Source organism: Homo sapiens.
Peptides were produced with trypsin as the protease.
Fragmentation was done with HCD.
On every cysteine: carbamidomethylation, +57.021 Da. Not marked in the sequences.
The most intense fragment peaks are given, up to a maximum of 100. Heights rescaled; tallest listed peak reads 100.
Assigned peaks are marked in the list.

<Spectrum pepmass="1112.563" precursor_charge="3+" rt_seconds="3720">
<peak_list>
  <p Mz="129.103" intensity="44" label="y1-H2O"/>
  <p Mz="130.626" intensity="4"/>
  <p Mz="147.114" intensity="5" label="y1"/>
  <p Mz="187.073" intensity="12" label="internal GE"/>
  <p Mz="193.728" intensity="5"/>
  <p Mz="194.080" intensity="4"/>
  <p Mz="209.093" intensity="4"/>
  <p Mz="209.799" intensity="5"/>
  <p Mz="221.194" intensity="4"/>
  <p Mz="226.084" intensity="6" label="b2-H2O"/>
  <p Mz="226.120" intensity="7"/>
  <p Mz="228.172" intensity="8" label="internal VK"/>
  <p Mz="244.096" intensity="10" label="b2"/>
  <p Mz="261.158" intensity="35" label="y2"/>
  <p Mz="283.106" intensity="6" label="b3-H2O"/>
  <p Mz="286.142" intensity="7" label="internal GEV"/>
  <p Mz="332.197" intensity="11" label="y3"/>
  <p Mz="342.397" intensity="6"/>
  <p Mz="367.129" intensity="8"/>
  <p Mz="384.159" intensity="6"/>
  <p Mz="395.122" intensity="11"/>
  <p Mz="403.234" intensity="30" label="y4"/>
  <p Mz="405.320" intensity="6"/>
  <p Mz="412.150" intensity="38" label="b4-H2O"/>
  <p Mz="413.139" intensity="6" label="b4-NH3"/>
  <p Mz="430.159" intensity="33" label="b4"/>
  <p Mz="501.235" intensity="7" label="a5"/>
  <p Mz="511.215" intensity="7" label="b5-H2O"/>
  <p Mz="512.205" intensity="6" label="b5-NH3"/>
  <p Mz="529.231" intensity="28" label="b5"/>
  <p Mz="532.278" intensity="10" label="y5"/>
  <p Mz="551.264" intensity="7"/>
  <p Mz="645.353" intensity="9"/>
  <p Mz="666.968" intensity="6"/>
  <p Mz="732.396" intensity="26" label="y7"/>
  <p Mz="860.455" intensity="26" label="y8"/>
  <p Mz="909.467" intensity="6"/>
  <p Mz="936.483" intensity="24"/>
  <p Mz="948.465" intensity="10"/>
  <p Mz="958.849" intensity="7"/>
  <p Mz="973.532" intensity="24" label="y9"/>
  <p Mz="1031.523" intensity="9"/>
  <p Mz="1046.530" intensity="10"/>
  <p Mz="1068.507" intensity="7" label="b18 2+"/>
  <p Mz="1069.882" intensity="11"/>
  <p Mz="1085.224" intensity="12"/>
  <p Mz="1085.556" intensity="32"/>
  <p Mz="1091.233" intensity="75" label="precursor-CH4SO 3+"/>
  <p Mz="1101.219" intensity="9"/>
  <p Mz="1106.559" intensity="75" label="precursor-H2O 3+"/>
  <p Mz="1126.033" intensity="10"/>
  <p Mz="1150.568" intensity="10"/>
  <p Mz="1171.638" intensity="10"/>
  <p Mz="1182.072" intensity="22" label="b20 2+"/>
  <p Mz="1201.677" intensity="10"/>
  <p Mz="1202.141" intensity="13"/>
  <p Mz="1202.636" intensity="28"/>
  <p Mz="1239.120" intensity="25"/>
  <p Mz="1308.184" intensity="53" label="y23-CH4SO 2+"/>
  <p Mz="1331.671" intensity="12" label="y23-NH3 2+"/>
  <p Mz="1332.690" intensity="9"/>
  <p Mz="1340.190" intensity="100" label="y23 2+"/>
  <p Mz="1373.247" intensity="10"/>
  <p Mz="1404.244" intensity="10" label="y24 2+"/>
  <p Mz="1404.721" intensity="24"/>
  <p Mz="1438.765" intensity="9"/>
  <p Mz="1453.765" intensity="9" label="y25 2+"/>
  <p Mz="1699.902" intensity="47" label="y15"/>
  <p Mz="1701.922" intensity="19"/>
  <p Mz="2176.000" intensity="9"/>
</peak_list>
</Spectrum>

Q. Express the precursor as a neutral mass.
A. The neutral mass is 3334.667 Da, from (m/z − 1.00728) × 3.

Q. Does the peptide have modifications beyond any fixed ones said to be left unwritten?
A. Yes. The peptide carries the following: oxidation on M12.

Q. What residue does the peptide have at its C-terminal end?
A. K (lysine).

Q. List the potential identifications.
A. ENGEVKPYSIEM(ox)SREELQNLIQSLEAANK, probability 0.99

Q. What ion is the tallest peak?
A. The m/z 1340.190 peak is y23 2+, meaning the last 23 residues (PYSIEMSREELQNLIQSLEAANK), charge 2+.

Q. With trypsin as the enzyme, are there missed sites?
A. Uncut after R14; total 1.